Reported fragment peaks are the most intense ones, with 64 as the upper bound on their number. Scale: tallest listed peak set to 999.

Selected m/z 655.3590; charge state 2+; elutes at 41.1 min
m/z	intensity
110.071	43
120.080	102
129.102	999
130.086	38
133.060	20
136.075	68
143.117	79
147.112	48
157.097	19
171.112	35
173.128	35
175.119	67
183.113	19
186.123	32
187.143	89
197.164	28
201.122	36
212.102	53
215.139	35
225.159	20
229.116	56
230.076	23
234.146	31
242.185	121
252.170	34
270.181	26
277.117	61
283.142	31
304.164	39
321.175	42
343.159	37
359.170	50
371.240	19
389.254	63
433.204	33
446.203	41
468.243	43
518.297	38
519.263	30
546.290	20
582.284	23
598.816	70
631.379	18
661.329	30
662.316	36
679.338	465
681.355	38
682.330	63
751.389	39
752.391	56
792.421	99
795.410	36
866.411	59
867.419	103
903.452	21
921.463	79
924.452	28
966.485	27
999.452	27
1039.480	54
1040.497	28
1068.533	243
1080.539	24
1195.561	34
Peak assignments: 147.112: y1 +K, 234.146: y2 +S, 321.175: y3 +S, 468.243: y4 +F, 582.284: y5 +N, 679.338: y6 +P, 792.421: y7 +I, 921.463: y8 +E, 1068.533: y9 +F, 598.816: y10++ +K, 242.185: b2 +LK, 389.254: b3 +F, 518.297: b4 +E, 631.379: b5 +I, 129.102: y1-H2O, 130.086: y1-NH3, 661.329: y6-H2O, 662.316: y6-NH3, 903.452: y8-H2O, 225.159: b2-NH3, 371.240: b3-H2O, 359.170: internal PNF, 446.203: internal PNFS, 120.080: imm F
First choice: LKFEIPNFSSK
Confidence: 99%
PTMs: none
Calculated mass: 1308.7078 Da
Error: -3.3 ppm
Intensity explained: 62%
Neutral mass: 1308.703 Da
Residues the ladder does not order: none

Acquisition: Protein cleavage by trypsin. Instrument used: Orbitrap Exploris 480. Fragmentation used: HCD.